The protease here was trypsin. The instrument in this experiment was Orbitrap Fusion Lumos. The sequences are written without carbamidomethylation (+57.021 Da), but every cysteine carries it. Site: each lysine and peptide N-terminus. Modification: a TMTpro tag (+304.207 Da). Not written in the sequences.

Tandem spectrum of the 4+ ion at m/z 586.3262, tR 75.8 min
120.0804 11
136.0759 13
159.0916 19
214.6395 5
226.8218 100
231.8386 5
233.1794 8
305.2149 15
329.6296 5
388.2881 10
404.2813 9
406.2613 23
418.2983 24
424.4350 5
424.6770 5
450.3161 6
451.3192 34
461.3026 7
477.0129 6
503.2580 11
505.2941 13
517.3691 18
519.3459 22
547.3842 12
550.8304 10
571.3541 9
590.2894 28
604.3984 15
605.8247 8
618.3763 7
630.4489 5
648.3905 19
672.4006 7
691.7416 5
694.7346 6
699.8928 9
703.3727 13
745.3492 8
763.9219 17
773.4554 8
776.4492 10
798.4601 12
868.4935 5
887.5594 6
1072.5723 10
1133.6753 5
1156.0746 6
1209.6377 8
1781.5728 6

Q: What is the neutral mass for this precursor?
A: M = (m/z − 1.00728) × 4 = 2341.276 Da.

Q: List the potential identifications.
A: TIEAGMILHQQLLSGAAER - confident, 99%

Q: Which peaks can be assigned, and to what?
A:
mz,ion
590.2894,y6+
406.2613,b1+
519.3459,b2+
648.3905,b3+
763.9219,b11++
305.2149,whole tag
703.3727,y7+
503.2580,y5+
1072.5723,y10+
776.4492,b5+
699.8928,b10++
1209.6377,y11+
868.4935,b13-NH3++

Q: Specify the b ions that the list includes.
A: b1, b2, b3, b5, b10 and b11.

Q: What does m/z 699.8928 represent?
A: The ion b10++ accounts for m/z 699.8928: the first 10 residues (TIEAGMILHQ), charge 2+.